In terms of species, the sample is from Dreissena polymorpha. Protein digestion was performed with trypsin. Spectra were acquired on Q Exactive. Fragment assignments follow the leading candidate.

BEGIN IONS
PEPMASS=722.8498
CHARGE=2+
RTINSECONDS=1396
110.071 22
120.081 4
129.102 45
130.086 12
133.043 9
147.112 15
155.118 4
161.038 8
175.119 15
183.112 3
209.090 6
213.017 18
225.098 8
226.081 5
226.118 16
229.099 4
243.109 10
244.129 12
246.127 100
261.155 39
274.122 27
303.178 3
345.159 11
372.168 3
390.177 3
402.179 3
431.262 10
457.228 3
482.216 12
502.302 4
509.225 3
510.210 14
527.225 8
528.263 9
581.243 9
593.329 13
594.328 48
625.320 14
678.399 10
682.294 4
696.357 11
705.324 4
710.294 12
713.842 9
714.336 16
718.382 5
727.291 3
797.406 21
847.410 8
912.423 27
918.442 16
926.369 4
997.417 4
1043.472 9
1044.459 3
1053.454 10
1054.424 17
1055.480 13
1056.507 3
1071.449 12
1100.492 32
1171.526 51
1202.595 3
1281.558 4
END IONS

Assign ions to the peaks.
- H immonium, 110.071
- F immonium, 120.081
- y1-H2O, 129.102
- y1-NH3, 130.086
- y1, 147.112
- b2-H2O, 225.098
- b2-NH3, 226.081
- b2, 243.109
- y2-NH3, 244.129
- y2, 261.155
- b3-H2O, 372.168
- b3, 390.177
- y4, 431.262
- y5, 502.302
- b4-H2O, 509.225
- b4-NH3, 510.210
- b10-H2O++, 527.225
- y10++, 528.263
- b5-NH3, 581.243
- b6-NH3, 710.294
- precursor-H2O++, 713.842
- precursor-NH3++, 714.336
- y7, 718.382
- y8, 847.410
- y9, 918.442
- b8-NH3, 926.369
- b9-NH3, 997.417
- b10-H2O, 1053.454
- b10-NH3, 1054.424
- b10, 1071.449
- y11, 1202.595
- b12-NH3, 1281.558

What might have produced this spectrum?
QNFHAESEAGINK (90%)
Likely interfering peptide: C[+57.0215]IAGMDTAGGHAQR (2+), giving y1 175.119, b2 274.122, y2 303.178, b3 345.159, b4 402.179, y6 625.320, y7 696.357, y8 797.406, y9 912.423, y10 1043.472, y11 1100.492, y12 1171.526